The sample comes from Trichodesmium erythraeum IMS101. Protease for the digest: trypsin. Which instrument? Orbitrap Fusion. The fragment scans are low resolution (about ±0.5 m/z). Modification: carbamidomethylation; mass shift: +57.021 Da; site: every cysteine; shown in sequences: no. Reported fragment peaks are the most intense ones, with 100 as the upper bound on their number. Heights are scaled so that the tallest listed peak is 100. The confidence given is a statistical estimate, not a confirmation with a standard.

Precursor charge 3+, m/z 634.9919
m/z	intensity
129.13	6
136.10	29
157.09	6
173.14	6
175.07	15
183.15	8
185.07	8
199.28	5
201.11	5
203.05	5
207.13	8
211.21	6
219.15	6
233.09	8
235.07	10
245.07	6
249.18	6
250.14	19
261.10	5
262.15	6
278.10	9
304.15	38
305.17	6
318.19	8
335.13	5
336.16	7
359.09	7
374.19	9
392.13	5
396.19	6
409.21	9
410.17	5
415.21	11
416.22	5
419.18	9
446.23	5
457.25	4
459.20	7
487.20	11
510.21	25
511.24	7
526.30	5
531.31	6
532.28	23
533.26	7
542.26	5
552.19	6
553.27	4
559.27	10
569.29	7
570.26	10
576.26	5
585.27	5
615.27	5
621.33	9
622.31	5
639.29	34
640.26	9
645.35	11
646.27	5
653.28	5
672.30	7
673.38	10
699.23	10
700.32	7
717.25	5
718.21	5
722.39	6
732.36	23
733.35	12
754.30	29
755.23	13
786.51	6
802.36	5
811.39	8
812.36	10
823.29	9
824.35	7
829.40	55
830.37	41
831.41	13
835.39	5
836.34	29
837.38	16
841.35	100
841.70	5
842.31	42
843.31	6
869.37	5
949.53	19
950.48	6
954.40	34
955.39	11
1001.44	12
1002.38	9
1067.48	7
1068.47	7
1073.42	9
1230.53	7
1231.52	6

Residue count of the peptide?
16 amino acid residues.

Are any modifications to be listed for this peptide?
No modification to report.

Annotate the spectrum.
175.07 -> y1; 262.15 -> y2; 409.21 -> y3; 510.21 -> y4; 639.29 -> y5; 754.30 -> y6; 841.35 -> y7; 954.40 -> y8; 1067.48 -> y9; 1230.53 -> y10; 672.30 -> y11^2+; 278.10 -> b2; 335.13 -> b3; 673.38 -> b6; 836.34 -> b7; 419.18 -> b7^2+; 949.53 -> b8; 157.09 -> y1-H2O; 245.07 -> y2-NH3; 392.13 -> y3-NH3; 621.33 -> y5-H2O; 823.29 -> y7-H2O; 261.10 -> b2-NH3; 446.23 -> b4-NH3; 542.26 -> b5-H2O; 812.36 -> b14-H2O^2+; 250.14 -> a2; 645.35 -> a6; 532.28 -> a5 or b9^2+; 136.10 -> immonium Y; 511.24 -> y4 M+1; 640.26 -> y5 M+1; 755.23 -> y6 M+1; 837.38 -> b7 M+1; 950.48 -> b8 M+1; 955.39 -> y8 M+1; 1231.52 -> y10 M+1

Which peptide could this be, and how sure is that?
NYGKPIYLISDETFSR
Est. probability: 99%

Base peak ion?
Ion y7 is the peak at m/z 841.35: the last 7 residues (SDETFSR), charge 1+.

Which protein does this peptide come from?
Aminotransferase (Tery_3525, Q10YR0), residues 210 to 225.

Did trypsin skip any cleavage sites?
No missed cleavages.